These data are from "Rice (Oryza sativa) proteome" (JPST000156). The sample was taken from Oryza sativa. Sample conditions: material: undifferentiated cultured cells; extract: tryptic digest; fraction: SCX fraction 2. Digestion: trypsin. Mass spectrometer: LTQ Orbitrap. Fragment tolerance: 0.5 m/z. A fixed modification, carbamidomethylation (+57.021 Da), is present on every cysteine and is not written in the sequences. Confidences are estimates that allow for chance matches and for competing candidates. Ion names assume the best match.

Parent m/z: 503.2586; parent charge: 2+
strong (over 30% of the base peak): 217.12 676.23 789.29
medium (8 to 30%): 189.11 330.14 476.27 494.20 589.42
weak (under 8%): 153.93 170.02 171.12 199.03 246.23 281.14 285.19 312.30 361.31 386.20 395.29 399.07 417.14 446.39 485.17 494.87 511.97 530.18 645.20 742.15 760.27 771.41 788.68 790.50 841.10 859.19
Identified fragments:
246.23	y2+
361.31	y3+
476.27	y4+
589.42	y5+
676.23	y6+
789.29	y7+
395.29	y7++
217.12	b2+
330.14	b3+
417.14	b4+
530.18	b5+
760.27	b7+
859.19	b8+
771.41	y7-H2O+
399.07	b4-H2O+
189.11	a2+
494.20	parent-H2O++
Likeliest peptide: SELSLDDVK
Est. probability: 99%
Modifications: none; Molecular formula: C42H72N10O18; Monoisotopic mass: 1004.5026 Da; Precursor mass error: +0.0 ppm; Bond coverage: 7 of 8; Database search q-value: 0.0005; Protein: Os03g0282900 protein (Os03g0282900, Q0DSX5); Organism: Oryza sativa; Neutral mass: 1004.503 Da; Order taken from the database: S1-E2